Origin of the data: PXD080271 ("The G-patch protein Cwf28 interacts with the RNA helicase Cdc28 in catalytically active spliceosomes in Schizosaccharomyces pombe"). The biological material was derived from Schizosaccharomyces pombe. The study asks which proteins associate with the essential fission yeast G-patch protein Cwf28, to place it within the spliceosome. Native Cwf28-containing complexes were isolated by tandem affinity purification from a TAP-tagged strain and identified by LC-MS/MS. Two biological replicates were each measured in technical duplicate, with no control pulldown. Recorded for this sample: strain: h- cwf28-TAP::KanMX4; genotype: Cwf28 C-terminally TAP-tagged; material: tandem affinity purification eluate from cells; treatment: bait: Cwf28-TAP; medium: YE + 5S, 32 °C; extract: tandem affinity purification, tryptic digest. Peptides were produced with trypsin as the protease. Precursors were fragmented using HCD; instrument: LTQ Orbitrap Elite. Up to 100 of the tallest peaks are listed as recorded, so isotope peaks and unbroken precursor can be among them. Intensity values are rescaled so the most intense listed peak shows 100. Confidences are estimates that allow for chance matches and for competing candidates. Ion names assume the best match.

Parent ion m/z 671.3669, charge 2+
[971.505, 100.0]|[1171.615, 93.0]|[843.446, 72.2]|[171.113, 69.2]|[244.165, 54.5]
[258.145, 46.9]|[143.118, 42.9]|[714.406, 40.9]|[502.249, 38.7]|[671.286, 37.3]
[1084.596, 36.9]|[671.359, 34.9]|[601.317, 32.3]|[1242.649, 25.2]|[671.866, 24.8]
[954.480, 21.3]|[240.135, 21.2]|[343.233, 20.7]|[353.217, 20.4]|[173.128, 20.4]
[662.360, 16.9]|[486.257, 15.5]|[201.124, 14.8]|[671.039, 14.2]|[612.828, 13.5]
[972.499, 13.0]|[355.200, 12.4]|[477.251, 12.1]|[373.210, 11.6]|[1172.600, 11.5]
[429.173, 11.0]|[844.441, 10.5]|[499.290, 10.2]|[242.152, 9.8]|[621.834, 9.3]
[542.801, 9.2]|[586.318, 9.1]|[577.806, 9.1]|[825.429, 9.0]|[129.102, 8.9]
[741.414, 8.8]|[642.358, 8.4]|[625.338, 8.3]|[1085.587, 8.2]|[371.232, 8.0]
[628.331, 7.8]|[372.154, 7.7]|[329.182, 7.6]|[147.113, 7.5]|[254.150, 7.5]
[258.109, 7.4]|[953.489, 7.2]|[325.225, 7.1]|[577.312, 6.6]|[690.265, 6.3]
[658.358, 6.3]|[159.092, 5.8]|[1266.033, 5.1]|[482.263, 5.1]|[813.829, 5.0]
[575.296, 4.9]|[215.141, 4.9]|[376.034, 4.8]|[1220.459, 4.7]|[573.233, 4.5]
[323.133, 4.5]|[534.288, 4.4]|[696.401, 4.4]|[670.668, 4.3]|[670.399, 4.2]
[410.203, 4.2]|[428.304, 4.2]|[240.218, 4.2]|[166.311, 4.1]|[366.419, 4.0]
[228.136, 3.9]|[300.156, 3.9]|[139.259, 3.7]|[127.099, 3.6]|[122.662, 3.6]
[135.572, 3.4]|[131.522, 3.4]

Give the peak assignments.
147.113 y1+ +K
244.165 y2+ +P
373.210 y3+ +E
502.249 y4+ +E
601.317 y5+ +V
714.406 y6+ +L
843.446 y7+ +E
971.505 y8+ +Q
486.257 y8++
1084.596 y9+ +L
542.801 y9++
1171.615 y10+ +S
586.318 y10++
1242.649 y11+ +A
621.834 y11++
171.113 b2+ +VA
258.145 b3+ +S
371.232 b4+ +L
499.290 b5+ +Q
628.331 b6+ +E
741.414 b7+ +L
129.102 y1-H2O+
355.200 y3-H2O+
696.401 y6-H2O+
825.429 y7-H2O+
953.489 y8-H2O+
954.480 y8-NH3+
477.251 y8-H2O++
534.288 y9-NH3++
577.312 y10-H2O++
577.806 y10-NH3++
612.828 y11-H2O++
240.135 b3-H2O+
353.217 b4-H2O+
482.263 b5-NH3+
143.118 a2+
343.233 a4+
662.360 p-H2O++
173.128 internal SL-CO
201.124 internal SL
242.152 internal LQ
258.109 internal QE
329.182 internal SLQ

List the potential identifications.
{"VASLQELVEEPK": 0.99}